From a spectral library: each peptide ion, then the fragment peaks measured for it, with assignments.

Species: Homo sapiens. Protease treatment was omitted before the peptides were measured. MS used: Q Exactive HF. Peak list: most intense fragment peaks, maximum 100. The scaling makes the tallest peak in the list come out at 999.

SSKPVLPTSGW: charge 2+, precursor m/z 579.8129
84.045 ... 90; 84.081 ... 176 = Imm-K-NH3; 86.097 ... 237 = Imm-L/I; 87.056 ... 14; 89.060 ... 18;
101.071 ... 50; 102.055 ... 77; 110.072 ... 63; 120.081 ... 126; 129.066 ... 44;
129.102 ... 378; 132.081 ... 50; 132.102 ... 16; 133.086 ... 12; 136.076 ... 101;
145.061 ... 12; 155.082 ... 12; 159.092 ... 283 = Imm-W; 166.087 ... 18; 169.134 ... 42;
171.113 ... 24; 173.092 ... 54; 181.097 ... 22; 188.071 ... 999; 197.128 ... 113;
199.108 ... 62; 200.140 ... 41; 201.087 ... 54; 201.123 ... 15; 205.086 ... 18;
205.097 ... 603 = y1; 216.098 ... 17; 216.113 ... 59; 216.135 ... 16; 217.082 ... 18;
224.103 ... 14; 228.135 ... 20; 229.093 ... 31; 244.093 ... 16; 244.108 ... 23 = y2-H2O;
250.119 ... 12; 259.123 ... 56; 262.119 ... 287 = y2; 268.129 ... 41; 269.160 ... 13;
270.124 ... 13; 285.156 ... 45 = b3-H2O; 286.140 ... 17 = b3-NH3; 291.113 ... 45; 297.149 ... 14;
297.650 ... 15; 310.212 ... 154 = internal PVL; 315.145 ... 61; 316.128 ... 97; 325.152 ... 20;
328.161 ... 45; 342.177 ... 19; 343.161 ... 56 = internal PTSG; 349.151 ... 83 = y3; 370.683 ... 12;
380.229 ... 17; 387.152 ... 17; 393.286 ... 25; 398.237 ... 15; 414.707 ... 16;
416.250 ... 29; 429.270 ... 20; 438.309 ... 57 = internal KPVL; 450.200 ... 18 = y4; 451.782 ... 19;
461.704 ... 17; 463.234 ... 29; 499.287 ... 29 = b5; 506.225 ... 98; 506.798 ... 17;
513.800 ... 17; 524.283 ... 47; 529.240 ... 16 = y5-H2O; 544.427 ... 15; 547.251 ... 278 = y5;
562.744 ... 14; 571.249 ... 53; 584.379 ... 27 = a6; 591.030 ... 16; 593.293 ... 17;
594.361 ... 82 = b6-H2O; 596.335 ... 16; 612.370 ... 181 = b6; 628.315 ... 15; 660.326 ... 65;
714.418 ... 23; 828.411 ... 21; 861.461 ... 33; 863.366 ... 19; 898.504 ... 20;
938.423 ... 22; 954.522 ... 29 = b10; 956.531 ... 16; 975.420 ... 30; 1158.515 ... 253
ID confidence: confident, 98%

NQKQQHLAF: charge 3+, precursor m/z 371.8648
84.045 ... 49 = Imm-Q-NH3; 84.082 ... 81 = Imm-K-NH3; 86.097 ... 382 = Imm-L/I; 87.056 ... 145 = a1; 88.040 ... 70;
91.058 ... 147; 92.059 ... 31; 98.025 ... 12; 101.072 ... 40 = Imm-Q; 110.072 ... 144 = Imm-H;
115.051 ... 12; 120.081 ... 999 = Imm-F; 129.103 ... 36; 131.050 ... 17; 132.077 ... 59;
132.102 ... 32; 136.076 ... 36; 149.060 ... 18; 157.134 ... 17; 165.055 ... 15;
166.087 ... 478 = y1; 182.082 ... 16; 185.129 ... 11; 207.114 ... 129; 209.057 ... 17;
226.083 ... 40 = b2-NH3; 237.124 ... 61 = y2; 243.110 ... 41 = b2; 249.099 ... 12; 250.119 ... 21;
251.151 ... 18; 257.125 ... 11; 266.126 ... 12; 267.146 ... 11; 268.979 ... 20;
269.979 ... 40; 278.114 ... 81; 285.011 ... 126; 286.011 ... 299; 287.007 ... 41;
289.657 ... 19; 292.131 ... 13; 295.141 ... 55; 303.021 ... 11; 304.021 ... 24;
316.668 ... 17; 320.125 ... 15; 322.188 ... 14 = internal HLA; 351.669 ... 33; 355.071 ... 29;
356.072 ... 648; 357.068 ... 83; 357.154 ... 24; 365.175 ... 32; 374.082 ... 34;
376.198 ... 27; 394.184 ... 26 = internal QQH; 399.698 ... 40; 408.213 ... 29; 430.725 ... 21 = b7-NH3²⁺;
436.243 ... 17 = y7²⁺; 437.224 ... 12; 439.237 ... 23 = b7²⁺; 457.238 ... 13; 457.732 ... 22;
490.243 ... 19; 507.267 ... 29 = internal QQHL; 510.269 ... 34; 522.280 ... 42 = internal KQQH; 560.296 ... 17;
561.282 ... 25; 578.305 ... 66; 614.329 ... 19; 627.326 ... 13 = b5; 633.310 ... 29;
635.365 ... 24; 660.325 ... 20; 671.292 ... 18; 688.321 ... 54; 706.402 ... 35;
713.298 ... 29; 719.359 ... 83; 730.330 ... 122; 736.386 ... 148 = a6; 746.397 ... 16;
747.353 ... 108 = b6-NH3; 764.382 ... 179 = b6; 784.378 ... 14; 801.402 ... 35; 832.446 ... 61;
849.470 ... 111; 855.413 ... 50; 869.570 ... 80; 885.604 ... 32; 897.433 ... 28;
965.631 ... 39; 982.526 ... 23; 982.655 ... 481
ID confidence: confident, 99%